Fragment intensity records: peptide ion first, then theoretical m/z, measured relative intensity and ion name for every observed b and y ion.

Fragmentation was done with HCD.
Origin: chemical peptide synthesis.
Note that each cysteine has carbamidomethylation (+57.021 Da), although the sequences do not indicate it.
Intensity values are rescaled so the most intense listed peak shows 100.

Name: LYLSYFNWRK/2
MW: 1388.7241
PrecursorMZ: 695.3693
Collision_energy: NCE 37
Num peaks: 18
147.11 3 y1+
277.15 88 b2+
303.21 7 y2+
375.71 4 y5++
390.24 3 b3+
457.24 8 y6++
477.27 1 b4+
489.29 10 y3+
500.75 10 y7++
557.30 4 y8++
603.34 22 y4+
622.32 17 b9++
638.83 1 y9++
750.40 44 y5+
913.47 36 y6+
1000.50 100 y7+
1113.58 69 y8+
1276.65 11 y9+

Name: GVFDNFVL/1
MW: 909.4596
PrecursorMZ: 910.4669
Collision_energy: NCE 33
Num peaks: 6
157.10 27 b2+
304.17 39 b3+
419.19 33 b4+
533.24 55 b5+
680.30 100 b6+
779.37 16 b7+

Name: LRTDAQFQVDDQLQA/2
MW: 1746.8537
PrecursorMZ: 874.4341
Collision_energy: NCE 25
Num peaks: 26
218.11 94 y2+
270.19 15 b2+
331.20 39 y3+
459.26 9 y4+
480.75 12 b8++
486.27 12 b4+
530.28 12 b9++
557.30 18 b5+
587.80 15 b10++
645.31 24 b11++
685.36 70 b6+
689.31 6 y6+
709.34 79 b12++
765.88 97 b13++
788.38 15 y7+
829.91 61 b14++
832.43 58 b7+
916.44 9 y8+
960.49 85 b8+
1059.56 100 b9+
1063.51 12 y9+
1174.59 30 b10+
1191.56 6 y10+
1289.61 33 b11+
1417.67 61 b12+
1530.75 79 b13+

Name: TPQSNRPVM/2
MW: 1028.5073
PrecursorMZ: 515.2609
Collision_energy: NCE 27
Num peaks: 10
150.06 9 y1+
199.11 17 b2+
346.18 9 y3+
416.21 13 y7++
440.74 22 b8++
464.74 100 y8++
616.32 13 y5+
703.36 39 y6+
831.41 30 y7+
928.47 4 y8+

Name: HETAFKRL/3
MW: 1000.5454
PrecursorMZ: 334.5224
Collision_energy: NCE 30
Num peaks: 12
267.11 59 b2+
282.19 20 y4++
288.20 32 y2+
317.71 5 y5++
368.16 49 b3+
368.23 3 y6++
416.30 100 y3+
435.73 2 b7++
439.19 31 b4+
563.37 56 y4+
586.26 3 b5+
634.40 14 y5+

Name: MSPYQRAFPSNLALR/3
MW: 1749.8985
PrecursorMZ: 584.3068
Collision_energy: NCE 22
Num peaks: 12
219.08 24 b2+
359.24 2 y3+
385.73 15 y7++
491.23 9 b8++
572.83 2 y10++
636.86 7 y11++
673.40 2 y6+
718.39 7 y12++
766.92 100 y13++
770.45 15 y7+
810.44 22 y14++
981.46 4 b8+

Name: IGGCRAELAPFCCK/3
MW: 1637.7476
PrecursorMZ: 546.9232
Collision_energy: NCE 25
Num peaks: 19
171.11 5 b2+
307.14 3 y2+
356.15 58 y5++
372.68 9 b7++
391.67 7 y6++
429.22 11 b8++
464.74 9 b9++
467.17 6 y3+
513.26 1 b10++
614.24 8 y4+
706.32 1 y11++
711.30 76 y5+
734.83 22 y12++
744.35 18 b7+
763.34 100 y13++
782.33 9 y6+
857.43 10 b8+
895.42 3 y7+
928.47 22 b9+

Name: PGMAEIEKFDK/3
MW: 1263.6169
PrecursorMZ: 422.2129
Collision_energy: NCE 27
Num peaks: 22
147.11 45 y1+
155.08 24 b2+
262.14 11 y2+
269.16 6 y4++
286.12 13 b3+
333.68 4 y5++
357.16 21 b4+
390.22 14 y6++
409.21 34 y3+
454.74 9 y7++
486.20 56 b5+
490.26 39 y8++
537.30 29 y4+
555.78 25 y9++
559.76 21 b10++
584.29 100 y10++
599.29 14 b6+
666.35 46 y5+
728.33 5 b7+
779.43 19 y6+
908.47 17 y7+
979.51 25 y8+

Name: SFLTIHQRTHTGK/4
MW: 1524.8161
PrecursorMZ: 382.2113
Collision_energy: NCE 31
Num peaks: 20
147.11 17 y1+
204.13 15 y2+
235.11 15 b2+
305.18 23 y3+
322.17 11 y8+++
350.20 2 y6++
359.87 6 y9+++
393.55 8 y10+++
414.23 13 y7++
431.25 11 y11+++
442.24 6 y4+
480.27 6 y12+++
482.76 100 y8++
539.30 42 y9++
543.29 4 y5+
589.82 74 y10++
646.37 8 y11++
699.39 9 y6+
827.44 19 b7+
964.51 9 y8+

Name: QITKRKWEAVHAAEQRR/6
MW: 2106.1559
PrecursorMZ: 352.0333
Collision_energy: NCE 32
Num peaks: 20
175.12 25 y1+
230.14 41 y3++
289.82 30 y7+++
294.66 9 y4++
322.85 4 y8+++
330.18 48 y5++
346.52 6 y9+++
365.70 100 y6++
389.54 1 y10+++
434.23 48 y7++
459.28 2 y3+
471.29 2 b4+
483.77 10 y8++
519.28 11 y9++
546.30 4 y13+++
583.80 5 y10++
588.32 1 y4+
659.36 2 y5+
676.84 2 y11++
730.40 2 y6+